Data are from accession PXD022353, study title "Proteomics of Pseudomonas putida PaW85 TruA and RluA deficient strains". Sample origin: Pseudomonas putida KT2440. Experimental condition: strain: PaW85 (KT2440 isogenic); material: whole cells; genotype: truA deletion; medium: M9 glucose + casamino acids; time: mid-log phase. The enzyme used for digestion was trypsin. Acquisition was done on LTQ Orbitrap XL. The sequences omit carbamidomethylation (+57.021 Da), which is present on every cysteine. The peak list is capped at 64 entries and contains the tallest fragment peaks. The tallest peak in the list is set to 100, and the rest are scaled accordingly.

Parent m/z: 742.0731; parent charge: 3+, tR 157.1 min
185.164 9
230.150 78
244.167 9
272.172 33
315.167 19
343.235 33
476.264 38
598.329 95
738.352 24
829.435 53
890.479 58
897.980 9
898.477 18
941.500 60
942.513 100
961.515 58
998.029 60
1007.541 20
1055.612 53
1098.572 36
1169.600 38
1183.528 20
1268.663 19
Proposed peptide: TKLSN[Deamidated]GALAVVAHAGGYEVIPR
Reliability: 80%
Measured neutral mass: 2223.197 Da
Peaks accounted for:
| m/z | ion |
|---|---|
| 272.17 | y2+ +PR |
| 890.48 | y8+ |
| 961.52 | y9+ +A |
| 1098.57 | y10+ +H |
| 1169.60 | y11+ +A |
| 1268.66 | y12+ +V |
| 897.98 | y18++ |
| 941.50 | y19++ +S |
| 998.03 | y20++ +L |
| 230.15 | b2+ +TK |
| 343.24 | b3+ +L |
| 1055.61 | b11+ |
| 898.48 | y18++ iso1 |